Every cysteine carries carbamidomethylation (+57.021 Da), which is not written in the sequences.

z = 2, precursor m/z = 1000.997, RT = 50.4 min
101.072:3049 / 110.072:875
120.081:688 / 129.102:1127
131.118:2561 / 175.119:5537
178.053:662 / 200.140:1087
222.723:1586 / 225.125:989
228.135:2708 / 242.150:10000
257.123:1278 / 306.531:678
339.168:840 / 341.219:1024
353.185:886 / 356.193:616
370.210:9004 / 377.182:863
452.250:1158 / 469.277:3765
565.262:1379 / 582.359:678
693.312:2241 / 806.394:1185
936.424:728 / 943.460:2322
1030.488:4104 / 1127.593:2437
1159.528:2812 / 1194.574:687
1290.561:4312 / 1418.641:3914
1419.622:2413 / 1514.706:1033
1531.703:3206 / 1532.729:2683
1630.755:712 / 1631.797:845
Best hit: LQQVLQMESHIQSTSDR picked at isotope +1 - probable, 90%
Modified residues: none
Monoisotopic mass: 1998.9793 Da
Matched intensity: 81%
Precursor neutral mass: 1999.979 Da (M+1 peak)
Marked peaks: 175.12 (y1); 377.18 (y3); 565.26 (y5); 693.31 (y6); 806.39 (y7); 943.46 (y8); 1030.49 (y9); 1159.53 (y10); 1290.56 (y11); 1418.64 (y12); 1531.70 (y13); 1630.76 (y14); 242.15 (b2); 370.21 (b3); 469.28 (b4); 582.36 (b5); 1194.57 (b10); 1514.71 (y13-NH3); 225.13 (b2-NH3); 353.19 (b3-NH3); 452.25 (b4-NH3); 200.14 (internal QV-CO); 228.14 (internal QV); 257.12 (internal QQ); 341.22 (internal QVL); 356.19 (internal QQV); 101.07 (imm Q); 110.07 (imm H)

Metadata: The biological material was derived from Homo sapiens. The sample: material: colon tissue; method: LC-MS/MS, Q Exactive HF. Enzyme used for proteolysis: trypsin. Fragmentation by HCD.